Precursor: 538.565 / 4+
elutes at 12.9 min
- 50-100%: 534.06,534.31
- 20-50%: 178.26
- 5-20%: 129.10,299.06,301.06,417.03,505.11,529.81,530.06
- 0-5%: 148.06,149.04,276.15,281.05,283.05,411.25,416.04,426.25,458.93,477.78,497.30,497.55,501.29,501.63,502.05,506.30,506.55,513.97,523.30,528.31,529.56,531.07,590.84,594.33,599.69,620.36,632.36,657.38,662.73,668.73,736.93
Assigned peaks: 148.06 y1+, 276.15 y2+, 632.36 y5+, 477.78 y8++, 528.31 y9++, 513.97 y13+++, 599.69 y15+++, 506.30 y17++++, 668.73 b17+++, 594.33 b5-H2O+, 411.25 b7-H2O++, 534.06 parent-H2O++++, 534.31 parent-NH3++++, 506.55 y17++++ 13C
Possible identities:
1. EPKKEVKKETPPKEVKKE | probable
Mods: none
Monoisotopic mass: 2150.2311 Da
Intensity explained: 63%
Bond coverage: 8 of 17
From protein: Microtubule-associated protein 1B (MAP1B, P46821)
Location: 695-712
Observed mass: 2150.231 Da
Order taken from the database: P2-K3, K4-E5, V6-E9, P11-K13, E14-K16

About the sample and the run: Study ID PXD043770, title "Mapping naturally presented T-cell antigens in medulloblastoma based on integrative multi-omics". The sample material stems from Homo sapiens. Sample conditions: material: brain tumor tissue; clinical group: medulloblastoma; extract: HLA class II immunoprecipitation (Tü39 and L243). No protease step here; the peptides were measured undigested. The fragmentation method was HCD, and the measurements were made on Orbitrap Fusion Lumos.